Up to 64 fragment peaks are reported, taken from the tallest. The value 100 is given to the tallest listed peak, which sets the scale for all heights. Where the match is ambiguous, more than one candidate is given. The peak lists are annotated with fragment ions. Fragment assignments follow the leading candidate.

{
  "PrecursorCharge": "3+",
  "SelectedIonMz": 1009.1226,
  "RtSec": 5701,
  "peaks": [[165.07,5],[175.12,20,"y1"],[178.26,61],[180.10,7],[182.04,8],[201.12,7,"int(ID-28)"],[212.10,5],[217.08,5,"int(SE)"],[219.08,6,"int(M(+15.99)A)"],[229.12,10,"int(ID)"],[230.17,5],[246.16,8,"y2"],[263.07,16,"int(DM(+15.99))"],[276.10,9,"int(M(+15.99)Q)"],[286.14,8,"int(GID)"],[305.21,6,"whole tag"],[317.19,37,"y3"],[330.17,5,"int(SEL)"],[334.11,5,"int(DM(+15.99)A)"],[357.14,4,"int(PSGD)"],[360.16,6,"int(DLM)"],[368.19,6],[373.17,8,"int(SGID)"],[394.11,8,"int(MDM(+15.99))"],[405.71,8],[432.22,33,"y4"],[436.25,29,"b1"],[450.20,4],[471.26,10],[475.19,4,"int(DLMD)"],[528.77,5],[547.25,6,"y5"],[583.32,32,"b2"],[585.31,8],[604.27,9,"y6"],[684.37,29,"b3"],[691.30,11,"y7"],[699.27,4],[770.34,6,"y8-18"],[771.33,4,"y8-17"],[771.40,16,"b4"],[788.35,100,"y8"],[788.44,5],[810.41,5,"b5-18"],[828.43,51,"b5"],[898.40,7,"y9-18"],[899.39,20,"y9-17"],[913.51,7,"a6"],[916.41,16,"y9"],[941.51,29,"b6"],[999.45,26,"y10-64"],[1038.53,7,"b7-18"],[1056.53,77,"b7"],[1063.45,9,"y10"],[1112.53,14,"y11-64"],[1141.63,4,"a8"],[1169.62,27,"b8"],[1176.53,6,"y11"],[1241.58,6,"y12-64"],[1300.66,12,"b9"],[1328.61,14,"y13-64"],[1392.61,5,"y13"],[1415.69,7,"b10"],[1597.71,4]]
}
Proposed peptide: (+304.21)-MFTSGIDLMDM(+15.99)ASELM(+15.99)QPSGDDAAR
Confidence: 98%
Not ruled out: n/a
Modifications: a TMTpro tag on the N-terminus, oxidation on M11 and oxidation on M16; Chemical formula: C118[13C]7H202N30[15N]2O46S4; Calculated monoisotopic mass: 3024.3509 Da; Precursor error: -1.6 ppm; Backbone bonds with an ion: 22 of 24; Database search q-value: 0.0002; From protein: Delta(3,5)-Delta(2,4)-dienoyl-CoA isomerase, mitochondrial (Ech1, O35459); Protein positions: 112-136; Order not fixed by the main ion series: M11-A12, S13-E14

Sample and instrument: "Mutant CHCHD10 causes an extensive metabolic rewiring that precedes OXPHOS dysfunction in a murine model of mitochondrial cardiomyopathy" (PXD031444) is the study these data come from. Taxonomy: Mus musculus. Conditions of this sample: material: heart. Digestion: trypsin. Fragmentation: HCD; instrument: Orbitrap Fusion Lumos.